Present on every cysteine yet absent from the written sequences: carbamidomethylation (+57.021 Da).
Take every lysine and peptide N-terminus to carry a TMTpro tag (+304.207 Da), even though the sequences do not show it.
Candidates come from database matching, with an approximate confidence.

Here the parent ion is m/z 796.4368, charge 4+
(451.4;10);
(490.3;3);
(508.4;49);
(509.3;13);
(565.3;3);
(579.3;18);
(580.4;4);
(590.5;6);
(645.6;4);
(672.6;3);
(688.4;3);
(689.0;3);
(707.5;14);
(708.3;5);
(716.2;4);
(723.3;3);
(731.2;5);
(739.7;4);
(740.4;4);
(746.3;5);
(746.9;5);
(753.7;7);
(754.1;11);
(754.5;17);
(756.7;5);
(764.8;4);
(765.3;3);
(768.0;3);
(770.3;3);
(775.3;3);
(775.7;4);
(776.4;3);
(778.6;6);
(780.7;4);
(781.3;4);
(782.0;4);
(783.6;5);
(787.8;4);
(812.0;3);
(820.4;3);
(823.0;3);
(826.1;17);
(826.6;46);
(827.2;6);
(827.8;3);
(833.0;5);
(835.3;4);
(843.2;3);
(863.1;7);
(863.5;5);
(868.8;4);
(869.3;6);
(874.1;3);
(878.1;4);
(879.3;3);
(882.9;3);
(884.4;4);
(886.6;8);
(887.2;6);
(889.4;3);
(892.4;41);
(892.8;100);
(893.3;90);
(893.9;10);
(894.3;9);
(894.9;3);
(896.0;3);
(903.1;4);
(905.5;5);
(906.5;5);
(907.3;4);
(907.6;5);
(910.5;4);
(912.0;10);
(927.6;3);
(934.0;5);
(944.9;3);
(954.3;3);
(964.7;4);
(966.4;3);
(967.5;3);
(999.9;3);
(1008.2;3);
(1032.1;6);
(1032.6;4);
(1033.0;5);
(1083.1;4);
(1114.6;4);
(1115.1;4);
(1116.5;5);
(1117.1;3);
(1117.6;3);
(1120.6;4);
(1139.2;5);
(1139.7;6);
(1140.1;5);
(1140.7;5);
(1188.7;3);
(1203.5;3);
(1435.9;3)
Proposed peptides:
1. AEAEAWYQTKFETLQAQAGK | secure
PTMs: only the fixed ones
Molecular formula: C126[13C]21H227N29[15N]6O42
Calculated monoisotopic mass: 3181.7229 Da
Source protein: Keratin, type II cytoskeletal 7 (KRT7, P08729)
Neutral mass: 3181.718 Da
Residues whose order the peaks leave open: A1-L14
What each peak is: [(451.4, "y1"), (508.4, "y2"), (579.3, "y3"), (707.5, "y4"), (778.6, "y5"), (1139.2, "b14^2"), (509.3, "y2 isotope"), (580.4, "y3 isotope"), (708.3, "y4 isotope")]

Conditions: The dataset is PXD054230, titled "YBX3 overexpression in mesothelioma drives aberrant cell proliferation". Source species: Homo sapiens. Cleaved with trypsin. Instrument: Orbitrap Fusion Lumos (fragmentation by CID). Fragments were measured at unit resolution, so match them within 0.5 m/z.